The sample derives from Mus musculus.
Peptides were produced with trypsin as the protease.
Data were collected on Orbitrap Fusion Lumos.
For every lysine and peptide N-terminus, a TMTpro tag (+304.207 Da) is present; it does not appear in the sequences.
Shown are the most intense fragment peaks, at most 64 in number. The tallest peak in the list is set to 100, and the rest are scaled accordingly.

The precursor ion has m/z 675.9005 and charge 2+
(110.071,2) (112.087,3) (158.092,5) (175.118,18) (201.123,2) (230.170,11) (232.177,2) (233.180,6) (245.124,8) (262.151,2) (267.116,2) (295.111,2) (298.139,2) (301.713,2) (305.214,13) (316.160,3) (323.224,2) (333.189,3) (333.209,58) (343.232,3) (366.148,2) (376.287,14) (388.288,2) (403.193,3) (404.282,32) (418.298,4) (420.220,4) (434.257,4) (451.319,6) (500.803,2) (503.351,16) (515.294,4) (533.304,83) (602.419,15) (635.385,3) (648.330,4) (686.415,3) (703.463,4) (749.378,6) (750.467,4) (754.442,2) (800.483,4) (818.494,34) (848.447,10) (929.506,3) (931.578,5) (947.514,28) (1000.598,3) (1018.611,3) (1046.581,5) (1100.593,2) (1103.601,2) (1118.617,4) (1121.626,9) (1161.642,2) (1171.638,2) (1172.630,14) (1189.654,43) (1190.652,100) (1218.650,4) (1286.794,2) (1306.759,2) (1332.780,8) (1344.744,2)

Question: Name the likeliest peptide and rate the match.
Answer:
* VVVTDLSASR [0.99]

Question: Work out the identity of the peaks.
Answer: 175.118: y1 | 262.151: y2 | 333.189: y3 | 420.220: y4 | 533.304: y5 | 648.330: y6 | 749.378: y7 | 848.447: y8 | 947.514: y9 | 404.282: b1 | 503.351: b2 | 602.419: b3 | 703.463: b4 | 818.494: b5 | 931.578: b6 | 1018.611: b7 | 158.092: y1-NH3 | 245.124: y2-NH3 | 316.160: y3-NH3 | 403.193: y4-NH3 | 515.294: y5-H2O | 929.506: y9-H2O | 800.483: b5-H2O | 1000.598: b7-H2O | 376.287: a1 | 201.123: internal VT | 112.087: immonium R-NH3 | 305.214: intact tag

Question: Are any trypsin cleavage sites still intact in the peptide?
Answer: Count: 0.